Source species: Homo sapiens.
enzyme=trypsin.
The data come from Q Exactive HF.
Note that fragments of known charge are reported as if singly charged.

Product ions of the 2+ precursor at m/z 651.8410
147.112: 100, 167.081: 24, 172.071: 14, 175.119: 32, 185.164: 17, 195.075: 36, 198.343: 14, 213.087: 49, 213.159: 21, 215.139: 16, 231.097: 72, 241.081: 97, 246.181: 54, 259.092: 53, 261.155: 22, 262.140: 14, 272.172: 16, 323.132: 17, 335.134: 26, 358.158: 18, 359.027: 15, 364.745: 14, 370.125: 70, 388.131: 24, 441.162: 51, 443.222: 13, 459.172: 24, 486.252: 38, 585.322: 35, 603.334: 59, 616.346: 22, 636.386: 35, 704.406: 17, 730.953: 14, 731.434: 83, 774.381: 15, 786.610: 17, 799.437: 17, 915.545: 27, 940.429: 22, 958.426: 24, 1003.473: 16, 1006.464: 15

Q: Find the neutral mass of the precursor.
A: M = (m/z − 1.00728) × 2 = 1301.667 Da.

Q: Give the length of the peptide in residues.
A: 11 residues long.

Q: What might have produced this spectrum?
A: EEEAIKEEVVK [99%]

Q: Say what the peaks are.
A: y1 147.11 | b2-H2O 241.08 | y6 731.43 | a2 231.10 | b3-H2O 370.13 | y5 603.33 | y2 246.18 | b2 259.09 | b4-H2O 441.16 | internal KEEV 486.25 | y5-H2O 585.32 | y8 915.55 | b3 388.13 | b4 459.17 | b8 958.43 | b8-H2O 940.43 | internal EEV 358.16

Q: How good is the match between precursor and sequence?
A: Computed m/z 651.8430, giving -3.1 ppm error.

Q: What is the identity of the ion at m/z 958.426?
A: The ion observed at m/z 958.426 is b8. It represents the first 8 residues (EEEAIKEE), charge 1+.

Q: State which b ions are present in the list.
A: b2, b3, b4 and b8.

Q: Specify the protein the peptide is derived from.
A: Cell cycle and apoptosis regulator protein 2 (CCAR2, Q8N163), residues 586 to 596.